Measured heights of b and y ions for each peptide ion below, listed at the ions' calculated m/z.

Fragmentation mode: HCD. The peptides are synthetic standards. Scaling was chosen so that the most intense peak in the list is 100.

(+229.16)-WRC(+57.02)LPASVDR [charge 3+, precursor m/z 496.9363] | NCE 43
1. 175.1190; 100 y1
2. 286.6790; 25 b2++
3. 290.1459; 4 y2
4. 322.6718; 5 y6++
5. 366.6943; 18 b3++
6. 389.2143; 5 y3
7. 416.2495; 30 b1
8. 423.2363; 6 b4++
9. 459.2291; 2 y8++
10. 471.7627; 9 b5++
11. 476.2463; 54 y4
12. 507.2812; 15 b6++
13. 547.2834; 23 y5
14. 550.7972; 13 b7++
15. 572.3506; 6 b2
16. 644.3362; 55 y6
17. 657.8450; 7 b9++
18. 757.4203; 8 y7
19. 917.4509; 9 y8

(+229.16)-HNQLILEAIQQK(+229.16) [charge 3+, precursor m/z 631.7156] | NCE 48
1. 184.1182; 4 b1++
2. 241.1397; 27 b2++
3. 305.1689; 100 b3++
4. 361.7110; 20 b4++
5. 367.2291; 34 b1
6. 376.2757; 27 y1
7. 418.2530; 2 b5++
8. 481.2720; 42 b2
9. 504.3343; 13 y2
10. 609.3306; 55 b3
11. 632.3929; 7 y3
12. 722.4147; 31 b4
13. 745.4769; 2 y4
14. 816.5141; 1 y5
15. 835.4988; 9 b5
16. 948.5828; 2 b6
17. 1077.6254; 1 b7

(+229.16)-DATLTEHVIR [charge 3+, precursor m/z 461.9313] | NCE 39
1. 175.1190; 69 y1
2. 262.6688; 27 y4++
3. 288.2030; 24 y2
4. 345.1971; 73 b1
5. 387.2714; 57 y3
6. 416.2343; 63 b2
7. 499.2612; 29 b7++
8. 517.2819; 100 b3
9. 524.3303; 74 y4
10. 630.3660; 33 b4
11. 653.3729; 34 y5
12. 731.4137; 16 b5
13. 754.4206; 29 y6
14. 860.4563; 16 b6

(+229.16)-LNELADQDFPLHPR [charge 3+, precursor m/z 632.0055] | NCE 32
1. 175.1190; 5 y1
2. 205.1190; 5 y3++
3. 261.6610; 1 y4++
4. 272.1717; 41 y2
5. 310.1874; 28 y5++
6. 343.2543; 4 b1
7. 383.7216; 12 y6++
8. 409.2306; 19 y3
9. 441.2350; 1 y7++
10. 457.2972; 9 b2
11. 505.2643; 2 y8++
12. 522.3147; 13 y4
13. 562.7778; 3 y9++
14. 586.3398; 68 b3
15. 598.2964; 1 y10++
16. 619.3674; 100 y5
17. 699.4238; 49 b4
18. 766.4359; 34 y6
19. 770.4610; 41 b5
20. 811.9224; 2 b12++
21. 881.4628; 24 y7
22. 885.4879; 32 b6
23. 1009.5214; 8 y8
24. 1013.5465; 3 b7
25. 1124.5483; 8 y9
26. 1128.5735; 32 b8
27. 1195.5854; 5 y10
28. 1275.6418; 8 b9
29. 1485.7787; 3 b11

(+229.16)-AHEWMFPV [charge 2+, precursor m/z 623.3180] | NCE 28
1. 215.1390; 100 y2
2. 301.2073; 1 b1
3. 362.2074; 17 y3
4. 377.1977; 37 b4++
5. 438.2662; 3 b2
6. 442.7180; 43 b5++
7. 516.2521; 16 b6++
8. 564.7786; 4 b7++
9. 567.3088; 11 b3
10. 753.3881; 11 b4
11. 884.4286; 30 b5
12. 1031.4971; 45 b6

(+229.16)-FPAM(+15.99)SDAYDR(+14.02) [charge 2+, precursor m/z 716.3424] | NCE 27
1. 189.1346; 53 y1
2. 304.1616; 1 y2
3. 377.2386; 100 b1
4. 474.2914; 2 b2
5. 528.2267; 9 y9++
6. 538.2620; 47 y4
7. 545.3285; 5 b3
8. 653.2889; 3 y5
9. 692.3639; 3 b4
10. 740.3210; 4 y6
11. 894.4229; 20 b6
12. 958.3935; 1 y8
13. 965.4600; 5 b7
14. 1055.4463; 48 y9
15. 1128.5233; 3 b8
16. 1243.5503; 23 b9

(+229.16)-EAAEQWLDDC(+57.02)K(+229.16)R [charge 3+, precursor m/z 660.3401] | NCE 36
1. 175.1190; 35 y1
2. 266.6920; 5 y2++
3. 346.7074; 88 y3++
4. 359.2128; 31 b1
5. 404.2209; 100 y4++
6. 430.2499; 15 b2
7. 461.7343; 4 y5++
8. 501.2870; 18 b3
9. 518.2764; 4 y6++
10. 611.3160; 4 y7++
11. 630.3297; 41 b4
12. 675.3453; 25 y8++
13. 692.4075; 11 y3
14. 739.8666; 4 y9++
15. 758.3882; 75 b5
16. 775.3851; 16 y10++
17. 807.4344; 15 y4
18. 810.9037; 27 y11++
19. 902.9506; 28 b11++
20. 922.4614; 13 y5
21. 944.4675; 21 b6
22. 1035.5454; 11 y6
23. 1172.5785; 26 b8
24. 1287.6055; 22 b9

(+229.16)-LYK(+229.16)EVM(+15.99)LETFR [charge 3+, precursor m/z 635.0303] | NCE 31
1. 175.1190; 100 y1
2. 322.1874; 9 y2
3. 343.2543; 48 b1
4. 423.2350; 63 y3
5. 432.2914; 22 b3++
6. 496.8127; 87 b4++
7. 506.3176; 13 b2
8. 546.3469; 69 b5++
9. 552.2776; 7 y4
10. 619.8646; 46 b6++
11. 665.3617; 20 y5
12. 676.4066; 22 b7++
13. 699.3867; 9 y9++
14. 740.9279; 56 b8++
15. 780.9183; 26 y10++
16. 791.4518; 31 b9++
17. 812.3971; 13 y6
18. 864.9860; 31 b10++
19. 911.4655; 9 y7

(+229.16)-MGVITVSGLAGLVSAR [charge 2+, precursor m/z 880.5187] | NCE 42
1. 175.1190; 61 y1
2. 246.1561; 10 y2
3. 361.2107; 43 b1
4. 418.2321; 98 b2
5. 432.2565; 7 y4
6. 517.3006; 100 b3
7. 545.3406; 8 y5
8. 602.3621; 20 y6
9. 630.3846; 47 b4
10. 673.3992; 9 y7
11. 731.4323; 43 b5
12. 786.4832; 7 y8
13. 830.5007; 18 b6
14. 843.5047; 19 y9
15. 917.5328; 13 b7
16. 930.5367; 32 y10
17. 974.5542; 36 b8
18. 1029.6051; 22 y11
19. 1087.6383; 13 b9
20. 1130.6528; 42 y12
21. 1158.6754; 9 b10
22. 1215.6969; 16 b11
23. 1243.7368; 33 y13
24. 1328.7809; 2 b12
25. 1342.8053; 6 y14
26. 1399.8268; 28 y15

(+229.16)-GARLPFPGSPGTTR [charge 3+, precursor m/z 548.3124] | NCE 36
1. 120.0811; 5 imm. F
2. 175.1190; 64 y1
3. 257.6686; 45 b3++
4. 266.1479; 7 y5++
5. 276.1666; 4 y2
6. 287.1917; 3 b1
7. 309.6639; 1 y6++
8. 314.2106; 7 b4++
9. 358.2288; 4 b2
10. 362.7370; 7 b5++
11. 377.2143; 2 y3
12. 386.7010; 22 y8++
13. 434.2358; 5 y4
14. 436.2712; 19 b6++
15. 460.2352; 1 y9++
16. 484.7976; 5 b7++
17. 513.3083; 12 b8++
18. 531.2885; 28 y5
19. 556.8243; 33 b9++
20. 565.3036; 1 y11++
21. 618.3206; 9 y6
22. 633.8615; 29 b11++
23. 675.3420; 29 y7
24. 678.8727; 1 y13++
25. 684.3853; 24 b12++
26. 734.9091; 19 b13++
27. 772.3948; 100 y8
28. 871.5352; 7 b6
29. 919.4632; 10 y9
30. 1016.5160; 28 y10
31. 1025.6094; 1 b8
32. 1112.6414; 4 b9
33. 1129.6000; 6 y11